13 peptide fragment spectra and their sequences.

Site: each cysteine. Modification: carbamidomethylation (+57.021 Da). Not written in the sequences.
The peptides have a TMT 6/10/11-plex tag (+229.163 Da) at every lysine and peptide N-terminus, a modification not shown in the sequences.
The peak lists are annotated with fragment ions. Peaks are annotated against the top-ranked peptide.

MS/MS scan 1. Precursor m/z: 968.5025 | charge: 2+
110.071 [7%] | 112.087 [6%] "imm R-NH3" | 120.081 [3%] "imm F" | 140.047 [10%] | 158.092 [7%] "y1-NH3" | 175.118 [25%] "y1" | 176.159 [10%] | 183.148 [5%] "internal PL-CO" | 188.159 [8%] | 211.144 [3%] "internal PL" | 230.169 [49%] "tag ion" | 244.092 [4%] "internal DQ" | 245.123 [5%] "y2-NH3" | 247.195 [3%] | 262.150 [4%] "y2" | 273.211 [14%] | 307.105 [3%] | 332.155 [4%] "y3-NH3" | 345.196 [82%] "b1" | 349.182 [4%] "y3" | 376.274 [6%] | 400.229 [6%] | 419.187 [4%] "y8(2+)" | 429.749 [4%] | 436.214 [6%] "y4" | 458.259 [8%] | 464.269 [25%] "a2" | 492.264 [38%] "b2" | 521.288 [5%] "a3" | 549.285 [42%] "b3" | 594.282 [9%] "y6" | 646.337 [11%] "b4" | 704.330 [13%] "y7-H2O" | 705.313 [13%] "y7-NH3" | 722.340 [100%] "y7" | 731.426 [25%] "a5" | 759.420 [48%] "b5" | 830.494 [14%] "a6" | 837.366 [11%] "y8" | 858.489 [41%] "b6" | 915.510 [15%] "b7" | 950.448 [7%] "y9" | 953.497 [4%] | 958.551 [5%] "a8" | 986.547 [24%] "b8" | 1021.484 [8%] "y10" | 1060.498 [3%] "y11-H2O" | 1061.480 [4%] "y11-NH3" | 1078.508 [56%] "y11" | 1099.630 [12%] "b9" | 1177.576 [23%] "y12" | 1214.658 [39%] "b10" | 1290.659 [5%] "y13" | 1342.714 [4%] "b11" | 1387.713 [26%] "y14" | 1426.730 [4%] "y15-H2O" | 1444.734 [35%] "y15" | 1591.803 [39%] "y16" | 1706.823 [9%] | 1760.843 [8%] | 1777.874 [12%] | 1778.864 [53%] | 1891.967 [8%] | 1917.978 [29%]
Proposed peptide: DFGPLVGAIDQGTSSSR
P(correct): 0.99
Elemental formula: C80[13C]4H135N22[15N]O29 | Monoisotopic mass: 1934.9901 Da | Share of listed intensity explained: 82% | Bond coverage: 15 of 16 | Observed mass: 1934.990 Da

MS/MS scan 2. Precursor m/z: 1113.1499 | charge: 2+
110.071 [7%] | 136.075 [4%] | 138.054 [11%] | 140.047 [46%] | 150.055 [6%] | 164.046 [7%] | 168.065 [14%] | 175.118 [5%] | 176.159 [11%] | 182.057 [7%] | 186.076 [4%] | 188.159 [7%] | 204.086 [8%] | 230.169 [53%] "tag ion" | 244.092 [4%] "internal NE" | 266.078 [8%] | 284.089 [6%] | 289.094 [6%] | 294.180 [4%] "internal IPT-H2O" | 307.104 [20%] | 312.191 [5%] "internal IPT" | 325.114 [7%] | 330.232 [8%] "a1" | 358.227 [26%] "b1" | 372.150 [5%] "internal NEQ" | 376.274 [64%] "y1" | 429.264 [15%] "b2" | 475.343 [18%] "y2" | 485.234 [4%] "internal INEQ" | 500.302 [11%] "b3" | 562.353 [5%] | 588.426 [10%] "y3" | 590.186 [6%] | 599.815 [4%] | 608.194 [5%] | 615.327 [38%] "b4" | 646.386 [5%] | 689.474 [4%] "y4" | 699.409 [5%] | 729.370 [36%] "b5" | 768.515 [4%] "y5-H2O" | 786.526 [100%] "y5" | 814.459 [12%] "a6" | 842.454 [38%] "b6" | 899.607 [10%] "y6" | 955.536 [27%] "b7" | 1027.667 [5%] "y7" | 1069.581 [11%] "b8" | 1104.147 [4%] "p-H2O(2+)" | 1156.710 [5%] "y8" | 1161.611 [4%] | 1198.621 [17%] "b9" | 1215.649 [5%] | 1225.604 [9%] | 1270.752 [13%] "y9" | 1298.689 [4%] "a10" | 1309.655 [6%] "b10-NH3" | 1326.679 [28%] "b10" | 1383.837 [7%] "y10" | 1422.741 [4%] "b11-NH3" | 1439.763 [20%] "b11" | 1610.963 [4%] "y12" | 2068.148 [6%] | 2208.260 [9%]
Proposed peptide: QAADNIINEQIPTLVK
P(correct): 0.99
Elemental formula: C93[13C]8H171N23[15N]2O30 | Monoisotopic mass: 2224.2833 Da | Share of listed intensity explained: 72% | Bond coverage: 15 of 15 | Observed mass: 2224.285 Da

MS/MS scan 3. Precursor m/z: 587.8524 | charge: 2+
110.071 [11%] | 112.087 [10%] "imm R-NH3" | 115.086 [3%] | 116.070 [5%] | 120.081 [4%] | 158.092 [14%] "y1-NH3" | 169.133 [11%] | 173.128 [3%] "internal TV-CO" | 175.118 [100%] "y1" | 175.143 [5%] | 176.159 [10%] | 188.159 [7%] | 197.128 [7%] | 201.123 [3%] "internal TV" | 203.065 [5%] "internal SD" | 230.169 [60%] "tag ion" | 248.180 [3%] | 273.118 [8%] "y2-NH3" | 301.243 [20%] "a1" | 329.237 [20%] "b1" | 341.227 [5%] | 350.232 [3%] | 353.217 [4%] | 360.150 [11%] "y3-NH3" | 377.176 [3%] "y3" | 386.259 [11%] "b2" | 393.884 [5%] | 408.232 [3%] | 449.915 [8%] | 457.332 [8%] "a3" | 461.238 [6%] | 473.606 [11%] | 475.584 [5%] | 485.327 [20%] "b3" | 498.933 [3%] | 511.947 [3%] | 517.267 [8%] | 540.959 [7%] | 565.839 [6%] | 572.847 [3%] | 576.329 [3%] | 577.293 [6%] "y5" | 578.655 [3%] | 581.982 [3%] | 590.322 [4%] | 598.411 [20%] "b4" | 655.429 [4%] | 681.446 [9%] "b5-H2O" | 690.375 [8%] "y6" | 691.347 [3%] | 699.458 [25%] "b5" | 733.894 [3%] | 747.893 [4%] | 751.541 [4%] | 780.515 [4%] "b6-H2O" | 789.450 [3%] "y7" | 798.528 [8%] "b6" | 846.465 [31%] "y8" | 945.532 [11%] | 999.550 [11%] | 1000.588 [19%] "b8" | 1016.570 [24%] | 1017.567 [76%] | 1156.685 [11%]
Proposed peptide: VGVLTVSDR
P(correct): 0.99
Elemental formula: C48[13C]4H92N13[15N]O16 | Monoisotopic mass: 1173.6920 Da | Share of listed intensity explained: 58% | Bond coverage: 7 of 8 | Observed mass: 1173.690 Da

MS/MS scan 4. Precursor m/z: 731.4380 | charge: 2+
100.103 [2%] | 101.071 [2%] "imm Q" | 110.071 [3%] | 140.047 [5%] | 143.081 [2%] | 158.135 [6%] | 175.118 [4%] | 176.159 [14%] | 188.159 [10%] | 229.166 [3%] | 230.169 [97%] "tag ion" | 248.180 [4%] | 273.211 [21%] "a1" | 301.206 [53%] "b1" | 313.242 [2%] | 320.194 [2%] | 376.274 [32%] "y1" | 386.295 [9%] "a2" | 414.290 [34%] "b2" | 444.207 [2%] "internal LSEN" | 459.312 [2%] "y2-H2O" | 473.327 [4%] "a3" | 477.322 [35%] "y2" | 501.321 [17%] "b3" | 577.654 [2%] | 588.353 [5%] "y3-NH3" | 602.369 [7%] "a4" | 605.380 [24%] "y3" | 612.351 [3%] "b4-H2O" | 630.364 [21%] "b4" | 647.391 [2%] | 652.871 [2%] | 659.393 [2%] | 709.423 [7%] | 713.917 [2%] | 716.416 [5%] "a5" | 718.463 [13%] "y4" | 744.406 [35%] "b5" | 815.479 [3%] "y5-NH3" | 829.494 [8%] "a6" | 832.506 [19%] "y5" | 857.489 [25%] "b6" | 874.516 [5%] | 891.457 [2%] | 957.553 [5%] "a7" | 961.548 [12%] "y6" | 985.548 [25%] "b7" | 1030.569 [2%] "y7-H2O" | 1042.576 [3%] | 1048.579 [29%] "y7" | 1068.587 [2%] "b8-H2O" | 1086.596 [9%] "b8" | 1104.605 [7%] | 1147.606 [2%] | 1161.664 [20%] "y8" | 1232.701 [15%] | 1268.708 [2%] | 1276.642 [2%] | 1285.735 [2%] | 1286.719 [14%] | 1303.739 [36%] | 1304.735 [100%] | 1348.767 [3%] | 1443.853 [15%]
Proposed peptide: ALSENLQTK
P(correct): 0.99
Elemental formula: C58[13C]8H114N14[15N]2O20 | Monoisotopic mass: 1460.8604 Da | Share of listed intensity explained: 67% | Bond coverage: 8 of 8 | Observed mass: 1460.861 Da

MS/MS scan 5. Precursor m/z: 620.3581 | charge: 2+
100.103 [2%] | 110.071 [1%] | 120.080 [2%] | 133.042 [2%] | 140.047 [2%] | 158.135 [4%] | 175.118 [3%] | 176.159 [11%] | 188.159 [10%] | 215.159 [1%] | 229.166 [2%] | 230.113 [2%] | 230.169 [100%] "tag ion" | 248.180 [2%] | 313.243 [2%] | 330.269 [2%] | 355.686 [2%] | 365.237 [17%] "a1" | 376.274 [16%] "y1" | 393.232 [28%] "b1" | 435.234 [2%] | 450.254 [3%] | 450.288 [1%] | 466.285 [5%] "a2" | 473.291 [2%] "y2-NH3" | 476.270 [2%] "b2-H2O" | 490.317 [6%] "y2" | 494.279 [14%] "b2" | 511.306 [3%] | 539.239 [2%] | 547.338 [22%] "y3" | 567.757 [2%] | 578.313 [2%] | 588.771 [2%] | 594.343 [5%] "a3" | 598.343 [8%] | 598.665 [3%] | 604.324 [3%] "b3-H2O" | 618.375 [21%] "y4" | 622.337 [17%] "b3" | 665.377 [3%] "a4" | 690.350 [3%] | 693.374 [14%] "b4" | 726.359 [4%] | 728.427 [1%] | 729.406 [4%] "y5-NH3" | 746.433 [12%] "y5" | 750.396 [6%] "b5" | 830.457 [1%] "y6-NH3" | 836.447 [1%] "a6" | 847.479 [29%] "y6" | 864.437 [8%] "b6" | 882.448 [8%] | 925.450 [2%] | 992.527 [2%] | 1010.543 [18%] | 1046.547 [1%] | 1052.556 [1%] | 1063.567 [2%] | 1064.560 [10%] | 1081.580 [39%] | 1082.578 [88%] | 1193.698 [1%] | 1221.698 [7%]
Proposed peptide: YTQAGNK
P(correct): 0.99
Elemental formula: C49[13C]8H92N12[15N]2O16 | Monoisotopic mass: 1238.7025 Da | Share of listed intensity explained: 56% | Bond coverage: 6 of 6 | Observed mass: 1238.702 Da

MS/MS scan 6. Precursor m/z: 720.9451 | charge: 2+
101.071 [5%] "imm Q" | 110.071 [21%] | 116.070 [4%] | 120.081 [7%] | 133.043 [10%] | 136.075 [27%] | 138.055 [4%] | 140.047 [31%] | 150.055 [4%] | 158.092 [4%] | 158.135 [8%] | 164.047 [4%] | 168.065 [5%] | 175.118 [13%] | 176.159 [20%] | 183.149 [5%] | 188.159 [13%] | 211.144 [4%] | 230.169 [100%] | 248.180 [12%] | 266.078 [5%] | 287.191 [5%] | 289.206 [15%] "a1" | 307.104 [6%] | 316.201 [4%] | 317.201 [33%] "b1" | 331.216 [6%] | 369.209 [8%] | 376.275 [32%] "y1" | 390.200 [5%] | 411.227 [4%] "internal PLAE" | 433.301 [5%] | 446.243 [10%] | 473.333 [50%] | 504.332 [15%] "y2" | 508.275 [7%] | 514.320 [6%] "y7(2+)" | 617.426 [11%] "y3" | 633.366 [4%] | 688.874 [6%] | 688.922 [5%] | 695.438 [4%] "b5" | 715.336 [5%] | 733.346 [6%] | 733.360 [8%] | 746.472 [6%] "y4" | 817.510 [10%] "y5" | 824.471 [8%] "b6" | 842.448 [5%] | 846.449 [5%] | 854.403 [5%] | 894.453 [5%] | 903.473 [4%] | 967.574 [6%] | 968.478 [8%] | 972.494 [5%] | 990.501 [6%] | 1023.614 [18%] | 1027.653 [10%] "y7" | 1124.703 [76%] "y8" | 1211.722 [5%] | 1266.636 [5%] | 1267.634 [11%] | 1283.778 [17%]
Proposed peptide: SPPLAEIQK
P(correct): 0.99
Elemental formula: C60[13C]8H115N13[15N]2O18 | Monoisotopic mass: 1439.8754 Da | Share of listed intensity explained: 30% | Bond coverage: 7 of 8 | Observed mass: 1439.876 Da

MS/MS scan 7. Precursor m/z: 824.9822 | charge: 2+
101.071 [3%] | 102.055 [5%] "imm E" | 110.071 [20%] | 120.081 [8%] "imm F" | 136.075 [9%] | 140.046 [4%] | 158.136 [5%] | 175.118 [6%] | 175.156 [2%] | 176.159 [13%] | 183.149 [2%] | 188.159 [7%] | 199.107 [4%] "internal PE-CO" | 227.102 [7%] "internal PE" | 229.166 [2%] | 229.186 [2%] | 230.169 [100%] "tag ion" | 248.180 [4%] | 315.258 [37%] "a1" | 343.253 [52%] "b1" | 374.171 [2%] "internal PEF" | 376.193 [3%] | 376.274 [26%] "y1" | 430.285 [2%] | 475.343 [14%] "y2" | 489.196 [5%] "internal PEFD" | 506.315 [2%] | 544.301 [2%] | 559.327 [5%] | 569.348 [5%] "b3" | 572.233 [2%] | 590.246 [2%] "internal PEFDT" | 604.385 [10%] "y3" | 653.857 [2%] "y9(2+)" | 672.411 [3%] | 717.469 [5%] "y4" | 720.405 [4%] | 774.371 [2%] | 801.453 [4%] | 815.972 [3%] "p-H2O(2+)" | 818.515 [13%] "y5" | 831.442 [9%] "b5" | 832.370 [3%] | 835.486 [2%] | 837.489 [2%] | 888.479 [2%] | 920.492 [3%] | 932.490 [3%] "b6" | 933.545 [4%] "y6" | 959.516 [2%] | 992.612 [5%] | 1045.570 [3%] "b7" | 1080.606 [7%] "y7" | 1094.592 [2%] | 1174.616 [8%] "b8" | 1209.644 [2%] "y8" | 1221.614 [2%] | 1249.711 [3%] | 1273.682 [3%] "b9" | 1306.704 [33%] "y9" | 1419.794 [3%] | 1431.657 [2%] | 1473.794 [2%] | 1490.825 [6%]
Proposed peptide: LPEFDTLEVK
P(correct): 0.99
Elemental formula: C71[13C]8H127N13[15N]2O22 | Monoisotopic mass: 1647.9489 Da | Share of listed intensity explained: 71% | Bond coverage: 9 of 9 | Observed mass: 1647.950 Da

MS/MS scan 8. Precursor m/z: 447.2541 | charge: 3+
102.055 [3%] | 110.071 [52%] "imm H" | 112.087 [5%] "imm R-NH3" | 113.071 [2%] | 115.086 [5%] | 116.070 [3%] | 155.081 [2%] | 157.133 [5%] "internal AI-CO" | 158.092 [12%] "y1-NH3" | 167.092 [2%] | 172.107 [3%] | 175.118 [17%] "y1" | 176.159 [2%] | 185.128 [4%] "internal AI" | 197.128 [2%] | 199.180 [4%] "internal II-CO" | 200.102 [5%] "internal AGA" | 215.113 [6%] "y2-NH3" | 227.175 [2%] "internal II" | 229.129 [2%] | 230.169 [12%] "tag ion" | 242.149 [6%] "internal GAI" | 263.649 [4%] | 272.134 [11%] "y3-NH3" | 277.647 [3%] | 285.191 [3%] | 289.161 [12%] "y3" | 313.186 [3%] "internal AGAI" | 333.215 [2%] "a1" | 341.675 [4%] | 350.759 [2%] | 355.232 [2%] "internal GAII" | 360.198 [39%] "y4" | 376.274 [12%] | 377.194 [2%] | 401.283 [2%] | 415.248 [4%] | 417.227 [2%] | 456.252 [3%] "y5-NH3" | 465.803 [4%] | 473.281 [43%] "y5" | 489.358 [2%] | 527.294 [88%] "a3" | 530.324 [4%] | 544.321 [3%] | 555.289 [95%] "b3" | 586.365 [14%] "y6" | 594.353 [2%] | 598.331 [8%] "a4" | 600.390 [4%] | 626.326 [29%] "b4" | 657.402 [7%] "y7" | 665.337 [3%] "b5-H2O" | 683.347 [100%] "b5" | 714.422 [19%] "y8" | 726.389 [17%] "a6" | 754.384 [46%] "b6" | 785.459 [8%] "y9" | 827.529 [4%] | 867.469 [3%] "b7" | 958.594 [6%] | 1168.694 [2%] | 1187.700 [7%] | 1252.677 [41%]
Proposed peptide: MGHAGAIIAGGR
P(correct): 0.99
Elemental formula: C54[13C]4H99N18[15N]O15S | Monoisotopic mass: 1338.7393 Da | Share of listed intensity explained: 83% | Bond coverage: 8 of 11 | Observed mass: 1338.740 Da

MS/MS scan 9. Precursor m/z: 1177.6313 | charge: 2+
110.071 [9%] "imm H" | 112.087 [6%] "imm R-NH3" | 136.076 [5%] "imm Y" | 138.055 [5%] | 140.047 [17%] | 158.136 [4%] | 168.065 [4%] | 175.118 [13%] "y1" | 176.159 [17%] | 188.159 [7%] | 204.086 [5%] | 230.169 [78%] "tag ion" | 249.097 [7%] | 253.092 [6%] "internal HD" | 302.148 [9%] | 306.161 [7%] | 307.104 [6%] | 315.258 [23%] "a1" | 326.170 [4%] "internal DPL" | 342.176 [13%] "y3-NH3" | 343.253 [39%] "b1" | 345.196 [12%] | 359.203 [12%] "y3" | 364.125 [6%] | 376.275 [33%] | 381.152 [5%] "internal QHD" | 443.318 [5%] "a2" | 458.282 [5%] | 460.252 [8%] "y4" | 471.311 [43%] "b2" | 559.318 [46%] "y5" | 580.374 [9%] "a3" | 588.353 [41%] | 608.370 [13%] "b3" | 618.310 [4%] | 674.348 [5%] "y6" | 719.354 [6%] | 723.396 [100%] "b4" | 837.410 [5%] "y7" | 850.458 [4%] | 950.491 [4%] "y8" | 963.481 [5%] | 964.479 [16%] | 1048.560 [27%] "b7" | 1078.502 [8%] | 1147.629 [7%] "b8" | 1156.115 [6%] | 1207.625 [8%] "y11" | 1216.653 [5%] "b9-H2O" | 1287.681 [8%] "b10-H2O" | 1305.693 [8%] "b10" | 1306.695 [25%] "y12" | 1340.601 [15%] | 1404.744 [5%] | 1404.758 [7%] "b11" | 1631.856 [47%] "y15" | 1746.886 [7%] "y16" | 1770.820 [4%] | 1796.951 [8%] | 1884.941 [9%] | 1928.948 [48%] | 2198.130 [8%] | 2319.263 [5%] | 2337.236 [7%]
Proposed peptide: IQHDPLDVSAVIYDVTPSR
P(correct): 0.99
Elemental formula: C102[13C]4H169N26[15N]O33 | Monoisotopic mass: 2353.2481 Da | Share of listed intensity explained: 64% | Bond coverage: 14 of 18 | Observed mass: 2353.248 Da

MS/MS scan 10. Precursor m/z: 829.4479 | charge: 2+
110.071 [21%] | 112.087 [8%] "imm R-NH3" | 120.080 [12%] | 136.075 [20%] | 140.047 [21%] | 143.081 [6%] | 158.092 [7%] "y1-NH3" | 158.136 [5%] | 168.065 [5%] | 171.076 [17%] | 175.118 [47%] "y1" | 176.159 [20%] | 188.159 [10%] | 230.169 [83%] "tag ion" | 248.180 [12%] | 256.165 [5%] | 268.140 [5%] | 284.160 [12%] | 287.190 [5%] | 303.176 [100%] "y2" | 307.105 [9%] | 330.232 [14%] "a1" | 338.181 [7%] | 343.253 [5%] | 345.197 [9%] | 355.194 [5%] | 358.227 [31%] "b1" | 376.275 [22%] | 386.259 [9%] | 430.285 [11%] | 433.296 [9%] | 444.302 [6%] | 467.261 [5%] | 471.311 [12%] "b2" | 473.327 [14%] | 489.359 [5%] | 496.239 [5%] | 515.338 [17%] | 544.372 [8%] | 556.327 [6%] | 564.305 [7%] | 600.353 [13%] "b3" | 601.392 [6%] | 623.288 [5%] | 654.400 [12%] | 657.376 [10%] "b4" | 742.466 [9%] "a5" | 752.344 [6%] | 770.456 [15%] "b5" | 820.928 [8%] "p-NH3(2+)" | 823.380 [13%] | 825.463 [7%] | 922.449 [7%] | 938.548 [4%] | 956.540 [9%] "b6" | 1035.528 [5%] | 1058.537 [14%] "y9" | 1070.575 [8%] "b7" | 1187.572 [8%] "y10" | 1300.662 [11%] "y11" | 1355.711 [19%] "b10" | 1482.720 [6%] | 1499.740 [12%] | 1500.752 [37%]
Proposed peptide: QLEGLWNGLDQR
P(correct): 0.99
Elemental formula: C70[13C]4H117N20[15N]O22 | Monoisotopic mass: 1656.8787 Da | Share of listed intensity explained: 48% | Bond coverage: 9 of 11 | Observed mass: 1656.881 Da

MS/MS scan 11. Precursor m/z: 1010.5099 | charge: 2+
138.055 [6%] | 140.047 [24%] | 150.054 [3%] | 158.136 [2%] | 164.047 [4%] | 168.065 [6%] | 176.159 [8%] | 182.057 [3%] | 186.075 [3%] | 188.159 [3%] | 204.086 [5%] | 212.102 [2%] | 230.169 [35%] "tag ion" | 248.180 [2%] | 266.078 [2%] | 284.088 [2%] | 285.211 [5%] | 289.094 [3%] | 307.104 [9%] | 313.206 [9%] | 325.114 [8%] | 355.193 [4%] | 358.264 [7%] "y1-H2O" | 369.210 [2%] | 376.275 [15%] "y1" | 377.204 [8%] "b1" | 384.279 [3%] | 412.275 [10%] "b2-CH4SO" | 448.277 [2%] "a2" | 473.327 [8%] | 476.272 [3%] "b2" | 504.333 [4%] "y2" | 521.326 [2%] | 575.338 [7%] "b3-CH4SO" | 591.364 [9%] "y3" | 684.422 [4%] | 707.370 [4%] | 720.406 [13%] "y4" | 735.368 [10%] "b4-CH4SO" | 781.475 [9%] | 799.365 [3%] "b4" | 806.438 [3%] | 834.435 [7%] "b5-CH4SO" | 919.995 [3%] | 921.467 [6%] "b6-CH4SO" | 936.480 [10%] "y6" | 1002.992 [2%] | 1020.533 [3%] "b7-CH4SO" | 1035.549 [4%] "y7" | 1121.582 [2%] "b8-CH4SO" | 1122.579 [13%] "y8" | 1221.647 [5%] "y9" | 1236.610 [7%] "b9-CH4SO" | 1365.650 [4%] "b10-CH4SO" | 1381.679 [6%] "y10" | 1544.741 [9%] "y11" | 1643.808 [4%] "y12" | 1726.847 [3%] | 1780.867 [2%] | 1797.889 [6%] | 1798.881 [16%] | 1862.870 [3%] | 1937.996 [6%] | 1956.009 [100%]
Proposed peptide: M(+15.99)VYCVSVTDESQK
P(correct): 0.99
Elemental formula: C80[13C]8H144N18[15N]2O29S2 | Monoisotopic mass: 2019.0059 Da | Share of listed intensity explained: 42% | Bond coverage: 11 of 12 | Observed mass: 2019.005 Da

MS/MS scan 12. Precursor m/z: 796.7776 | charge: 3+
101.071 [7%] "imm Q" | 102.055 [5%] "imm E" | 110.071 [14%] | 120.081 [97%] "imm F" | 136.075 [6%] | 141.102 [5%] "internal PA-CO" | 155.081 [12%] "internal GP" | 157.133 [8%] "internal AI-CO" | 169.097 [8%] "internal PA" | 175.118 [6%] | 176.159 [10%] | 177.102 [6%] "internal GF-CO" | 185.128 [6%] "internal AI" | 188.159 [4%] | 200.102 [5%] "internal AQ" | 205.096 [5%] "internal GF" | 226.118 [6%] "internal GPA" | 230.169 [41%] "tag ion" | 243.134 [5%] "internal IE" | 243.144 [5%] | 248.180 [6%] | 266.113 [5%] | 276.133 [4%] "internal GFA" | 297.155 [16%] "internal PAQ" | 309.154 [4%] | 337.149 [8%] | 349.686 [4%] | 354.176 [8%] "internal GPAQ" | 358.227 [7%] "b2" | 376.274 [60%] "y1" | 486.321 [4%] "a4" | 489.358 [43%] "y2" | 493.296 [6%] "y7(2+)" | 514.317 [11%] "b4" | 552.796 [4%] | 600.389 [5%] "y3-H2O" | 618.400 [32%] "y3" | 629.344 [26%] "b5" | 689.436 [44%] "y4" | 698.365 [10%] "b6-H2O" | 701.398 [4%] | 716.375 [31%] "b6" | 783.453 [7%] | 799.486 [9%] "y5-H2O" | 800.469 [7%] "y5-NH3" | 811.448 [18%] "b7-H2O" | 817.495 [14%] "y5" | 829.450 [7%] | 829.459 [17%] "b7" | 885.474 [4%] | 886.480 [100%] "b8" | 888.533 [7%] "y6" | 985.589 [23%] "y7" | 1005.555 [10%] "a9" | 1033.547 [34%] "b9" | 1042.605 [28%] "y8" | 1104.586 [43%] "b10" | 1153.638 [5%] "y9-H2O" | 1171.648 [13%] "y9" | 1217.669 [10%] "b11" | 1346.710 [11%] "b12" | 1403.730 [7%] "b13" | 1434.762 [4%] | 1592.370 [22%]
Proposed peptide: GAGVDSLGFAIEGPAQAEIK
P(correct): 0.99
Elemental formula: C101[13C]8H176N24[15N]2O33 | Monoisotopic mass: 2387.3102 Da | Share of listed intensity explained: 88% | Bond coverage: 17 of 19 | Observed mass: 2387.311 Da

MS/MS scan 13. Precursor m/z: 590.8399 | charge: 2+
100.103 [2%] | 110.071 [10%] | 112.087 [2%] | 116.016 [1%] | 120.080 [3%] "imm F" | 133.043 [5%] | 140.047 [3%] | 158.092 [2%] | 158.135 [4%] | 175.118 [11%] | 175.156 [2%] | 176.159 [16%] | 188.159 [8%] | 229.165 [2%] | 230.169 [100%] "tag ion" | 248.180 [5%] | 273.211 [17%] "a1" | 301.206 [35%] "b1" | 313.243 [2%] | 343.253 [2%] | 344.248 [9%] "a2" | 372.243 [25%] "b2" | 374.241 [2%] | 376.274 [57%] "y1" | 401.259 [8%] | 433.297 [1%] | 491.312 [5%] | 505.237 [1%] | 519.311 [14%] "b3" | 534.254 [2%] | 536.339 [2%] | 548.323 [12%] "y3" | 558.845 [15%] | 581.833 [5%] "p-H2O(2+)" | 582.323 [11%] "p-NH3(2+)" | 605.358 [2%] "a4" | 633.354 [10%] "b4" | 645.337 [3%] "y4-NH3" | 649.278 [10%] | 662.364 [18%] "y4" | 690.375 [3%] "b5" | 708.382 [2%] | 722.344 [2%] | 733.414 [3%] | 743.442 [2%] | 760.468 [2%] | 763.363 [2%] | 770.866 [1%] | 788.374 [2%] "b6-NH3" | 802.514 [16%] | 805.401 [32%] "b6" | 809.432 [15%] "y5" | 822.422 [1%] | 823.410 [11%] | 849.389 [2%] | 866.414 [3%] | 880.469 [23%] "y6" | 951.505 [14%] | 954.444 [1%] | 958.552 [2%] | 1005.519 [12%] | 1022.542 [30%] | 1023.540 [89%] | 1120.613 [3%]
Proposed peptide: AAFNGDK
P(correct): 0.99
Elemental formula: C47[13C]8H87N11[15N]2O15 | Monoisotopic mass: 1179.6654 Da | Share of listed intensity explained: 55% | Bond coverage: 6 of 6 | Observed mass: 1179.665 Da

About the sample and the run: The analysed material came from Nematostella vectensis. The protease here was trypsin. Data were collected on Q Exactive.